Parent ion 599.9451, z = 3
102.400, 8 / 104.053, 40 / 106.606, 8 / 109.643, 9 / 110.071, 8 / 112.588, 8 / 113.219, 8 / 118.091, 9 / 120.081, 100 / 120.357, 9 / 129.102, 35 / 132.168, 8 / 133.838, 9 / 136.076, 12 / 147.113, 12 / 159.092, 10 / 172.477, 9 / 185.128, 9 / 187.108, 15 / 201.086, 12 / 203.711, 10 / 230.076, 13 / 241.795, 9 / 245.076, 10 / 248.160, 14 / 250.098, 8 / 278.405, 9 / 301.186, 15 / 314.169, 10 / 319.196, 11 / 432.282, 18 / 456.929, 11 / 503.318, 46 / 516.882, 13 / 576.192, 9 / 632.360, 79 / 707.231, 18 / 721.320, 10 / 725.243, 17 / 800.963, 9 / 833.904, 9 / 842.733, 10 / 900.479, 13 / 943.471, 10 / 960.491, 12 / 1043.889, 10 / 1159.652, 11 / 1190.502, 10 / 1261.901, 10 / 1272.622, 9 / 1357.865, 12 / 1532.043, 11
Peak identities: y1 (147.113); y2 (248.160); y3 (319.196); y4 (432.282); y5 (503.318); y6 (632.360); y9 (960.491); b6 (725.243); y1-H2O (129.102); y3-H2O (301.186); y9-NH3 (943.471); b6-H2O (707.231); int AL (185.128); int EA (201.086); int DN (230.076); int DE (245.076); int EAL (314.169); immonium M (104.053); immonium F (120.081)
Assignment: MSDDEFLDNVEALATK
Certainty: firm, 99%
Lower-ranked matches: none found
Modifications: none | Molecular formula: C76H120N18O30S | Precursor error: -0.2 ppm | Intensity explained: 60% | Bonds covered: 8 of 15 | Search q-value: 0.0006 | From protein: Bm13793 (Bm13793, A0A0H5S100) | Taxon: Brugia malayi | Measured neutral mass: 1796.813 Da | Order not fixed by the main ion series: M1-F6, D8-V10

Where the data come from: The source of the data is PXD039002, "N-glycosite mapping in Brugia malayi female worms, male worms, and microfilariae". Sample species: Brugia malayi. Experimental condition: material: whole worms; time: adult female; treatment: PNGase F deglycosylation in 18O water; extract: total tryptic peptides (no enrichment). Enzymatic digestion was performed using trypsin. Spectra from Q Exactive, fragmentation method HCD.